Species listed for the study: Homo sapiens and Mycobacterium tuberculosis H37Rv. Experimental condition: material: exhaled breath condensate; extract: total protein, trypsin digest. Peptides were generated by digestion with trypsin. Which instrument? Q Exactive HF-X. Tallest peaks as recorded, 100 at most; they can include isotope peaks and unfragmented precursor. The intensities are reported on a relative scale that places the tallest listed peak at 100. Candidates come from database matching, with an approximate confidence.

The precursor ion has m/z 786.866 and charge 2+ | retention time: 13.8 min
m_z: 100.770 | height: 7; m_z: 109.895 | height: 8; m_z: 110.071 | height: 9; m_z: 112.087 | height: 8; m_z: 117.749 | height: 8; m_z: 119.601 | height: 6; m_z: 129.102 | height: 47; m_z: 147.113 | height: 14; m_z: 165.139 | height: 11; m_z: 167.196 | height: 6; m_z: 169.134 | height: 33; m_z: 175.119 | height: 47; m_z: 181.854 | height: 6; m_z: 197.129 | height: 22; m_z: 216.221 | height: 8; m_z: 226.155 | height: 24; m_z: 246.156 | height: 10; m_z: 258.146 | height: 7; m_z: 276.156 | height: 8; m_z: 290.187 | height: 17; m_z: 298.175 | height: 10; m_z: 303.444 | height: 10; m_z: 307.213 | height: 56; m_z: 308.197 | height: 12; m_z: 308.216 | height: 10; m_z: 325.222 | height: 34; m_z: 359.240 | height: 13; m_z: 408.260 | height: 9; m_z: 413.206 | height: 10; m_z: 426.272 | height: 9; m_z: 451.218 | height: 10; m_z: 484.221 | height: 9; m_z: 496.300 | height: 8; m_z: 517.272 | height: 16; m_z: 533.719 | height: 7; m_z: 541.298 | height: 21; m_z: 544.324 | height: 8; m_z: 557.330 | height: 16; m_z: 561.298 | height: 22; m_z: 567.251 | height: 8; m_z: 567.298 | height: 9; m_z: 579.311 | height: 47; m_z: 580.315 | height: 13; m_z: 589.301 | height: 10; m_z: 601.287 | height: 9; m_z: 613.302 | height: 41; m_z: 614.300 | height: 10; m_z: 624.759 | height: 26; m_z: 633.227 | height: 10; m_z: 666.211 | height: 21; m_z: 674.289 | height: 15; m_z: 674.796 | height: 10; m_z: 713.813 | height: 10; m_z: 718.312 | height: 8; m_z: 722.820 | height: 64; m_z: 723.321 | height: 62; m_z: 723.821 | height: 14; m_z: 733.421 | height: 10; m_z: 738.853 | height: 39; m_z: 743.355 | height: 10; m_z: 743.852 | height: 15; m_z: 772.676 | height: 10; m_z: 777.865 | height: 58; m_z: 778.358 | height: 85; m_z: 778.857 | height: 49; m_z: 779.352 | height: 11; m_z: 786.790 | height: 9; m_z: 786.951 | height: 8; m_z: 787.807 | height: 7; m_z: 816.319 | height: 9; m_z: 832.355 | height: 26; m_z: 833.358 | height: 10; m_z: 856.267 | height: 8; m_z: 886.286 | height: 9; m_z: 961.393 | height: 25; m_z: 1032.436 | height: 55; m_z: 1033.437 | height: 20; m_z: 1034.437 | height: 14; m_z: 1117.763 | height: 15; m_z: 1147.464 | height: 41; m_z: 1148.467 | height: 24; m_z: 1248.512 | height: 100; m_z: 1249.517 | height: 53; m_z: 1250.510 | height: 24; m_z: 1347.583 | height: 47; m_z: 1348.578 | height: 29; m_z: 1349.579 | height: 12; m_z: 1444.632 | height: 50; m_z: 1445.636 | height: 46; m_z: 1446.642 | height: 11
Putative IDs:
1. KPVTDAENC(+119.00)HLAR: 0.90
Elemental formula: C63H105N21O22S2; Theoretical neutral mass: 1571.7184 Da; Intensity explained: 70%; Bonds covered: 12 of 12; Protein: Serotransferrin (TF, Q29443); Location: 595-607; Neutral mass: 1571.717 Da; Stretches of unproven order: none
Marked peaks:
mz,ion
175.119,y(1)
246.156,y(2)
359.240,y(3)
496.300,y(4)
718.312,y(5)
832.355,y(6)
961.393,y(7)
1032.436,y(8)
1147.464,y(9)
1248.512,y(10)
624.759,y(10)^2
1347.583,y(11)
674.289,y(11)^2
1444.632,y(12)
722.820,y(12)^2
226.155,b(2)
325.222,b(3)
426.272,b(4)
541.298,b(5)
713.813,y(12)-H2O^2
307.213,b(3)-H2O
308.197,b(3)-NH3
408.260,b(4)-H2O
777.865,p-H2O^2
778.358,p-NH3^2
169.134,int. PV-CO
197.129,int. PV
298.175,int. PVT
413.206,int. PVTD
110.071,imm H
112.087,imm R-NH3
308.216,b(3)-H2O 13C
674.796,y(11)^2 13C
723.321,y(12)^2 13C
723.821,y(12)^2 13C2
778.857,p-NH3^2 13C
779.352,p-NH3^2 13C2
833.358,y(6) 13C
1033.437,y(8) 13C
1034.437,y(8) 13C2
1148.467,y(9) 13C
1249.517,y(10) 13C
1250.510,y(10) 13C2
1348.578,y(11) 13C
1349.579,y(11) 13C2
1445.636,y(12) 13C
1446.642,y(12) 13C2